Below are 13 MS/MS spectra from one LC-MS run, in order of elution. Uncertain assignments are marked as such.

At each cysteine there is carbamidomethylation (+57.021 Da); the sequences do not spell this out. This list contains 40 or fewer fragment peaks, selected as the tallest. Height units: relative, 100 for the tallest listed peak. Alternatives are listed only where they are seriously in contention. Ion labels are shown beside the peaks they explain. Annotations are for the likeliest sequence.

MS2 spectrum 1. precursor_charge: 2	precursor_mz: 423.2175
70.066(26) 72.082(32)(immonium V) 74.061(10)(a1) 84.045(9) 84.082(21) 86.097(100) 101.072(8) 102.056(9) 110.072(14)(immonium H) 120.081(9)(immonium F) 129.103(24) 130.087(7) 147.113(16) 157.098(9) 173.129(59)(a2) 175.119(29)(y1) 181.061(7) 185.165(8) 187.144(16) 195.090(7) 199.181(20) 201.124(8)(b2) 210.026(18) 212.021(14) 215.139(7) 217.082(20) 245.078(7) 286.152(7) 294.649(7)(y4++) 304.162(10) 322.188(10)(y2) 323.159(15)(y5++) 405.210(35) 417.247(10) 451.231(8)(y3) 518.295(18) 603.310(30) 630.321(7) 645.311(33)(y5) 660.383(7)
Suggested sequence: TVGHQ(+0.98)FR (prob. 99%)
PTMs: deamidation on Q5 | Calculated monoisotopic mass: 844.4192 Da | Neutral mass: 844.420 Da | Order not fixed by the main ion series: T1-V2

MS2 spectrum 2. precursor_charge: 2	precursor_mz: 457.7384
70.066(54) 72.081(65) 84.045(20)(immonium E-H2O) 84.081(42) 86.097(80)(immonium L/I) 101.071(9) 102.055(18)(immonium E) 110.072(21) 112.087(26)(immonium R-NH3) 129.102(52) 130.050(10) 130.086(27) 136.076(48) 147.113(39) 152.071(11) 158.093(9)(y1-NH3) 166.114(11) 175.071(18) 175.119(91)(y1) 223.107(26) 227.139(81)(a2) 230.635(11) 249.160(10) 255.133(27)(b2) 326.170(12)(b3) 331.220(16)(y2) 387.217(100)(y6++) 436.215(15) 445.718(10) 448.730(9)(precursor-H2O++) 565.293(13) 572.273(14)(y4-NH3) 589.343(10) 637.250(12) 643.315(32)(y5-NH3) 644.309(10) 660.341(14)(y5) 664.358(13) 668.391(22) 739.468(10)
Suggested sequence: (+26.02)-DLAEERR (prob. 85%)
PTMs: an acetaldehyde adduct on the N-terminus | Calculated monoisotopic mass: 913.4617 Da | Neutral mass: 913.462 Da | Order not fixed by the main ion series: none

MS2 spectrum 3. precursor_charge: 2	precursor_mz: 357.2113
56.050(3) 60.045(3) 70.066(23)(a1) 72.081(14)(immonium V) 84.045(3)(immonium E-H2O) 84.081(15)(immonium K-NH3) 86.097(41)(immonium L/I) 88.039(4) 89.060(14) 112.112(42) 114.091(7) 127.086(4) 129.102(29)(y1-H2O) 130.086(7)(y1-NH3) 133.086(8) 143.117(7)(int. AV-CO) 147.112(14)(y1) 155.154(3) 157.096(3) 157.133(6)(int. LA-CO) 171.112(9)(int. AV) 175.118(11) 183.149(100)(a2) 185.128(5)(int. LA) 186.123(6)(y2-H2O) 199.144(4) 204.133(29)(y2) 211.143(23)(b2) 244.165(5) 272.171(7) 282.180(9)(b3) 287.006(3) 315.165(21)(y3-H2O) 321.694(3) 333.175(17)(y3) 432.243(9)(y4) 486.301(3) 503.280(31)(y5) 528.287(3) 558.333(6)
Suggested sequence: (+26.02)-ALAVEGK (prob. 85%)
PTMs: an acetaldehyde adduct on the N-terminus | Calculated monoisotopic mass: 712.4119 Da | Neutral mass: 712.408 Da | Order not fixed by the main ion series: A1-L2

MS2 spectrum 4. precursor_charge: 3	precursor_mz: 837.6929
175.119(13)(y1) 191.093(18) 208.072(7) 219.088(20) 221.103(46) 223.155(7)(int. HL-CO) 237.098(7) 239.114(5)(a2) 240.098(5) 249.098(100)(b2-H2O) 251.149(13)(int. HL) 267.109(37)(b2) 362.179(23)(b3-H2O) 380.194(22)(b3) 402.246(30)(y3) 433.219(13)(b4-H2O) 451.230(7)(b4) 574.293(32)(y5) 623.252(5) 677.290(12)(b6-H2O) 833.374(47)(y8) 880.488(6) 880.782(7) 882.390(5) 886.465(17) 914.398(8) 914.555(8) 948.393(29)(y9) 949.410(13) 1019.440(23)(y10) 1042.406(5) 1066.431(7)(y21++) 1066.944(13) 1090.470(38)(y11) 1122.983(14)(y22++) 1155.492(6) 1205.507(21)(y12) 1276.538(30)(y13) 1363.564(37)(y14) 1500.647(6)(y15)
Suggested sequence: (+42.01)-SHLAEDSQTHSADAADGSDGDLNR (prob. 85%)
PTMs: acetylation on the N-terminus | Calculated monoisotopic mass: 2510.0542 Da | Neutral mass: 2510.057 Da | Order not fixed by the main ion series: S1-H2, E5-T9, G17-D19, G20-D21, L22-N23

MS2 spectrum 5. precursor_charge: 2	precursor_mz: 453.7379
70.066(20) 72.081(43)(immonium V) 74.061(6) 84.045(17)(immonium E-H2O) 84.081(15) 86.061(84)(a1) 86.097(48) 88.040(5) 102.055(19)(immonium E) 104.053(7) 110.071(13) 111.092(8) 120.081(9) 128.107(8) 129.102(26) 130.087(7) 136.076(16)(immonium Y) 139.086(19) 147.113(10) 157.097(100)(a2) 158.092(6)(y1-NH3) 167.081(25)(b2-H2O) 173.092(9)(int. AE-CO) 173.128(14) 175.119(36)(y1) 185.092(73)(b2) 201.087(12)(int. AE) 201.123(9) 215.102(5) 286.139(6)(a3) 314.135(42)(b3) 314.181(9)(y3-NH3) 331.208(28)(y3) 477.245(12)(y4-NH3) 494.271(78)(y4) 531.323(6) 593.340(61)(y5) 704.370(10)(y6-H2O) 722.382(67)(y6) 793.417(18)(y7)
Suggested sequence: (+42.01)-AAEVYGVR (prob. 90%)
PTMs: acetylation on the N-terminus | Calculated monoisotopic mass: 905.4607 Da | Neutral mass: 905.461 Da | Order not fixed by the main ion series: G6-V7

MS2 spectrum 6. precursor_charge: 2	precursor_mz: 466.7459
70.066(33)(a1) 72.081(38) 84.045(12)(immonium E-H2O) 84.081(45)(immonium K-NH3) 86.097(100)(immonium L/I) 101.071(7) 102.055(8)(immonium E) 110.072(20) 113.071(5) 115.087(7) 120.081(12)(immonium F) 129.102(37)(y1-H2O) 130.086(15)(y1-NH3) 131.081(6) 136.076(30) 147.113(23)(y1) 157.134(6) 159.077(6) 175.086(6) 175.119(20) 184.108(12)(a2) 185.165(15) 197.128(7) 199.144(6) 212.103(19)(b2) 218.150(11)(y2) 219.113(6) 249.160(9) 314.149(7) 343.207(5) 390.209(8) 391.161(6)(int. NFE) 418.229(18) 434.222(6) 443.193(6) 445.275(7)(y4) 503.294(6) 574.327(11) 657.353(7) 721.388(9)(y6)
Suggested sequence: (+26.02)-ANFENLAK (prob. 85%)
PTMs: an acetaldehyde adduct on the N-terminus | Calculated monoisotopic mass: 931.4763 Da | Neutral mass: 931.477 Da | Order not fixed by the main ion series: A1-N2, F3-E4, N5-L6

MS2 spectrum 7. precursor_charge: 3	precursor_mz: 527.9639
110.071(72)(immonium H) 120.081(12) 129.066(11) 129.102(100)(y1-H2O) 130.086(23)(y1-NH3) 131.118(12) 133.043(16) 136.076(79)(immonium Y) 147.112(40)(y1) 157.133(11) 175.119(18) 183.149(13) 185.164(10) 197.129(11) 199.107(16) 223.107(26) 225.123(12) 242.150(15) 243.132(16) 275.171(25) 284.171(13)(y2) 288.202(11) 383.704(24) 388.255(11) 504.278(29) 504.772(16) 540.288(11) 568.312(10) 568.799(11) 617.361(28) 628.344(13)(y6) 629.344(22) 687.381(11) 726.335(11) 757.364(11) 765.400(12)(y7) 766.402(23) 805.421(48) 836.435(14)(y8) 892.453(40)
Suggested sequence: KVIQ(+0.98)YLAHVASSHK (prob. 75%); else KVIQYLAHVASSHK picked at isotope +1 (prob. 5%)
A deamidated peptide is hard to tell from a heavier isotope of the unmodified one.
Neutral mass: 1580.870 Da

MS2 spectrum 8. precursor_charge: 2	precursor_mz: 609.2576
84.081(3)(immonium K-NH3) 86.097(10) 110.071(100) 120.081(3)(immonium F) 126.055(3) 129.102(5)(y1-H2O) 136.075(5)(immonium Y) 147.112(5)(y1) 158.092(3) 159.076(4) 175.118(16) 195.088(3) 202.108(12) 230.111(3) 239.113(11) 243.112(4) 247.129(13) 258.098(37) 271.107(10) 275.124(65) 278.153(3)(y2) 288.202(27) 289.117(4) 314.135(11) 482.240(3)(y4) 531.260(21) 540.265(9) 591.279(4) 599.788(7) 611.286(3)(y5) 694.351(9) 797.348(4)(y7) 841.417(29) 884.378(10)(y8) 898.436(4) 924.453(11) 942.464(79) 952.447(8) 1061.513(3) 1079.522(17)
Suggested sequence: (+42.01)-QYSGEEGFMK (prob. 40%)
Neutral mass: 1216.501 Da

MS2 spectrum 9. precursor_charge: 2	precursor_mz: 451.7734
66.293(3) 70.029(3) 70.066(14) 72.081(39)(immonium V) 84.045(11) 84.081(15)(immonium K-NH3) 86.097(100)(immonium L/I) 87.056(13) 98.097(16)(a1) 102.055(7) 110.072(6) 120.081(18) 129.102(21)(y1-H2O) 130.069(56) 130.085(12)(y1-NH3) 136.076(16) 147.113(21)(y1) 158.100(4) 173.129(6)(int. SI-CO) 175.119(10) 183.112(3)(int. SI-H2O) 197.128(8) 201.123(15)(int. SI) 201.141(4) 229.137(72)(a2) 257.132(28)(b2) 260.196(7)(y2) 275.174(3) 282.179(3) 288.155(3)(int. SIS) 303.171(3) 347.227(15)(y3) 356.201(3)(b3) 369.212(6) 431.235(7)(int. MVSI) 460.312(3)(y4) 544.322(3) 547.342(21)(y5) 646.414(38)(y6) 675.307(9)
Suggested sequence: (+26.02)-VMVSISLK (prob. 85%)
PTMs: an acetaldehyde adduct on the N-terminus | Calculated monoisotopic mass: 901.5307 Da | Neutral mass: 901.532 Da | Order not fixed by the main ion series: V1-M2

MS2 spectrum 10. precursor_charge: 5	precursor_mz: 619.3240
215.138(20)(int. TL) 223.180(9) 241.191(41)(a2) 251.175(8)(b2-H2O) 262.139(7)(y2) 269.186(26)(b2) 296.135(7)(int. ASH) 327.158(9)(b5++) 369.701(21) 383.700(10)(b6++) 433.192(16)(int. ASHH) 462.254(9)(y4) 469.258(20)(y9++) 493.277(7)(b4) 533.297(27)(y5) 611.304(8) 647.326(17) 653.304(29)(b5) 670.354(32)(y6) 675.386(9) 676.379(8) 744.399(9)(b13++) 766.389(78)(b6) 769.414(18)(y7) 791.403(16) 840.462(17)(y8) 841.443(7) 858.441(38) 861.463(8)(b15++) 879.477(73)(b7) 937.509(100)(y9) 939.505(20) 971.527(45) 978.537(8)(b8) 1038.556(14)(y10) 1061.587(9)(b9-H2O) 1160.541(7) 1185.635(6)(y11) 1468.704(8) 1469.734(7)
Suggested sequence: (+42.01)-LLSHCLLVTLASHHPADFTPAVHASLDK (prob. 90%)
PTMs: acetylation on the N-terminus | Calculated monoisotopic mass: 3091.5913 Da | Neutral mass: 3091.584 Da | Order not fixed by the main ion series: L1-L2, S3-H4, T9-H13, H14-P15, A16-D17, S25-L26, D27-K28

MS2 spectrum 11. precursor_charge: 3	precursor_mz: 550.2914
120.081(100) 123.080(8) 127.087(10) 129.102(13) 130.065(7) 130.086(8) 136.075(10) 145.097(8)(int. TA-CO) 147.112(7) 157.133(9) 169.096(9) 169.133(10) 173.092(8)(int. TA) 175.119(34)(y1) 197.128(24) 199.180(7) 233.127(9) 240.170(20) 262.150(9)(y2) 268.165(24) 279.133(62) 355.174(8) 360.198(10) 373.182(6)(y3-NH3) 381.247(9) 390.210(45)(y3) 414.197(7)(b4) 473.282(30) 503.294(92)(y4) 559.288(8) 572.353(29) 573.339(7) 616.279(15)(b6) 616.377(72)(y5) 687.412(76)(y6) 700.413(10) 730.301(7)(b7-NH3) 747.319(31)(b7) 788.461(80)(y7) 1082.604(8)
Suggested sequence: LGDQMAMITAILQSR picked at isotope +1 (prob. 99%)
PTMs: none | Calculated monoisotopic mass: 1646.8484 Da | Neutral mass: 1647.852 Da (M+1 peak) | Order not fixed by the main ion series: L1-Q4, M5-A6

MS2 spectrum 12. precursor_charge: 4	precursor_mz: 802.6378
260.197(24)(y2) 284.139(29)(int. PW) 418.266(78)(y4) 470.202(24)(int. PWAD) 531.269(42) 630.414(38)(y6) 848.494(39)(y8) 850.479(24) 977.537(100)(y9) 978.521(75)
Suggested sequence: SLPWADQEEGQDACAASLANIESMLVSAIK picked at isotope +3 (prob. 60%)
Neutral mass: 3206.522 Da (M+3 peak)

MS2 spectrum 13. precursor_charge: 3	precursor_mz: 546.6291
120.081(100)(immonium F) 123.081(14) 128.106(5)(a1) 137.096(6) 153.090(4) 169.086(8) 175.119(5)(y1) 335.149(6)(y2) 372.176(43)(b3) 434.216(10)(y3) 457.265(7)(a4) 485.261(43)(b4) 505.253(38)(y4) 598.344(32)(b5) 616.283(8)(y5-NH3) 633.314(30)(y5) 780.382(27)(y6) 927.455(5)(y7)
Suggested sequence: (+42.01)-ITDIIIFFQAVCR (prob. 90%)
PTMs: acetylation on the N-terminus | Calculated monoisotopic mass: 1636.8647 Da | Neutral mass: 1636.865 Da | Order not fixed by the main ion series: I1-D3

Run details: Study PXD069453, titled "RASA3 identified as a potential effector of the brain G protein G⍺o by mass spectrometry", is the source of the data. Source species: Mus musculus. Recorded for this sample: material: whole brain lysate immunoprecipitate; treatment: control IgG IP; extract: gel plug in-gel tryptic digest. Protease used: trypsin. Instrument for these spectra: Q Exactive Plus.